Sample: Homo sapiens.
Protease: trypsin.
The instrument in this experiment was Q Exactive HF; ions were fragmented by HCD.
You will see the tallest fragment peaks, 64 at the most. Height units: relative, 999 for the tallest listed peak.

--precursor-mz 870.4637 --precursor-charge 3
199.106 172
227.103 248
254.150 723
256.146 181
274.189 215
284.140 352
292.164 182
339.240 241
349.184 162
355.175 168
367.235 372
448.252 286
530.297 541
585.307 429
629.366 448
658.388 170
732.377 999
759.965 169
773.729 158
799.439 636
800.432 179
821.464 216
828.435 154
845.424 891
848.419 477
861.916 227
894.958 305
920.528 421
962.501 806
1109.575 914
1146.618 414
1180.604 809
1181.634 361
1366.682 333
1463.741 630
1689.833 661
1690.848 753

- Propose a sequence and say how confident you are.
  KYPGVIYVPEPWAFYTLHVSSR, probability 0.99

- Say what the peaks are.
  y3 +SSR (349.184); y4 +V (448.252); y5 +H (585.307); y7 +TL (799.439); y8 +Y (962.501); y9 +F (1109.575); y10 +A (1180.604); y11 +W (1366.682); y12 +P (1463.741); y12++ (732.377); y14 +PE (1689.833); y14++ (845.424); y15++ +V (894.958); b2 +KY (292.164); b6 (658.388); b7 +Y (821.464); b8 +V (920.528); b10 +PE (1146.618); internal PE-CO (199.106); internal PE (227.103); internal PGV (254.150); internal PW-CO (256.146); internal PW (284.140); internal PWA (355.175); internal PGVI (367.235); internal PGVIY (530.297); internal PGVIYV (629.366); y14 13C (1690.848)

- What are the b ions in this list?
  b2, b6, b7, b8 and b10.

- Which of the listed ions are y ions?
  y3, y4, y5, y7, y8, y9, y10, y11, y12, y14 and y15.

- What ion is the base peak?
  The peak at m/z 732.377 is y12++: the last 12 residues (PWAFYTLHVSSR), charge 2+.

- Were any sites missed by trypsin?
  1 found, after K1.